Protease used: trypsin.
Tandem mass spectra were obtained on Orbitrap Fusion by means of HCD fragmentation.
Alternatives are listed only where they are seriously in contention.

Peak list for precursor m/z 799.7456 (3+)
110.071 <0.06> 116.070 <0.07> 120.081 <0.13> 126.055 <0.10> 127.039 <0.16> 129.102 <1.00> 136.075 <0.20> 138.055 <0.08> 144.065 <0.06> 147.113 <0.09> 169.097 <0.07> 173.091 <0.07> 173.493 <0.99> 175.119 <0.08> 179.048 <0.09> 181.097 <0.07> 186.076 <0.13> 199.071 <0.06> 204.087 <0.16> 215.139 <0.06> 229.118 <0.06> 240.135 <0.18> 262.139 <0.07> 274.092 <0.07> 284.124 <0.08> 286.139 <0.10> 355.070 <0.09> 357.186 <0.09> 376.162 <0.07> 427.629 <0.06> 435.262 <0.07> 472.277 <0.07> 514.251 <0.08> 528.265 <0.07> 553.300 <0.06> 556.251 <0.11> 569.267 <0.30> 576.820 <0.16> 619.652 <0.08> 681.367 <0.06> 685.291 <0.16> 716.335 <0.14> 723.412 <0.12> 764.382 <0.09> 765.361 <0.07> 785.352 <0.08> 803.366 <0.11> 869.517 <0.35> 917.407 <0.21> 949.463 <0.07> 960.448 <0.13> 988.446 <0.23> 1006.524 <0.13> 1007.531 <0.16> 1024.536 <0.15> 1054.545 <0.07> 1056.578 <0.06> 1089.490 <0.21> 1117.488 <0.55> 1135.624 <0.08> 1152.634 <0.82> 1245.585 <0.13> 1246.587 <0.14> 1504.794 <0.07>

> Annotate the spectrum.
y1 +K at 147.113; y2 +D at 262.139; y4 +PI at 472.277; y7 +IRQ at 869.517; y7++ at 435.262; y10 +PAD at 1152.634; y10++ at 576.820; b3 +ARE at 357.186; b5 +PD at 569.267; b6 +F at 716.335; b7 +S at 803.366; b8 +N at 917.407; b9 +A at 988.446; b10 +E at 1117.488; b11 +K at 1245.585; y1-H2O at 129.102; b7-H2O at 785.352; a9 at 960.448; a10 at 1089.490; int(PAD) at 284.124; int(PADIRQ) at 681.367; imm F at 120.081; b11 isotope at 1246.587

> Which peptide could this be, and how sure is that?
AREPDFSNAEKPADIRQPIDK (very strong, 99%)

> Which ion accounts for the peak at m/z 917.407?
The peak at m/z 917.407 belongs to b8, i.e. the first 8 residues (AREPDFSN), charge 1+.

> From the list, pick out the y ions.
y1, y2, y4, y7 and y10.

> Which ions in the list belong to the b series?
b3, b5, b6, b7, b8, b9, b10 and b11.